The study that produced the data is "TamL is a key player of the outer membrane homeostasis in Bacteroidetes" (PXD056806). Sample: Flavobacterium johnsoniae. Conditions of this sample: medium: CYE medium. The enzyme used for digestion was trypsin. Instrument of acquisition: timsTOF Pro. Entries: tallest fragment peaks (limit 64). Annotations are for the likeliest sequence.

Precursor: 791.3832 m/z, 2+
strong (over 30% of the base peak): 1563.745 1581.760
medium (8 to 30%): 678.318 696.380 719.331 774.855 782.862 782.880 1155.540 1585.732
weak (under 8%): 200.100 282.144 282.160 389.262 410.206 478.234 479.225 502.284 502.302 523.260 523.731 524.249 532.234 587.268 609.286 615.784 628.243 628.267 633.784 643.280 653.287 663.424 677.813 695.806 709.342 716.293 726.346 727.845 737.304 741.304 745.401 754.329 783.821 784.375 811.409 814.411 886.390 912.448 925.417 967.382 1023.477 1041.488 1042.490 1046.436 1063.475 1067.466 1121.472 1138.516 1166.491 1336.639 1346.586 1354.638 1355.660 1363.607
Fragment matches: 1581.760 -> parent+, 782.862 -> parent-NH3++, 696.380 -> y7+, 1155.540 -> y11+, 677.813 -> y13++, 633.784 -> y12-NH3++, 811.409 -> y8+, 912.448 -> y9+, 532.234 -> b10-NH3++, 1354.638 -> y13+, 925.417 -> b9-H2O+, 1138.516 -> y11-NH3+, 524.249 -> b5-NH3+, 1336.639 -> y13-H2O+, 653.287 -> b6-NH3+, 886.390 -> b8+, 410.206 -> b4-NH3+, 523.260 -> b5-H2O+, 502.302 -> y5+, 1023.477 -> y10-H2O+, 1041.488 -> y10+, 1042.490 -> y10+ iso1, 282.144 -> b3-NH3+, 754.329 -> b7-NH3+
Likeliest peptide: QVAQNETDGHNALGK
Confidence: 0.99
Also possible: none found
Molecular formula: C64H104N22O25
Error: -1.5 ppm
Share of listed intensity explained: 51%
Observed mass: 1580.752 Da
Residues the ladder does not order: Q1-V2, A3-Q4, G9-H10, N11-K15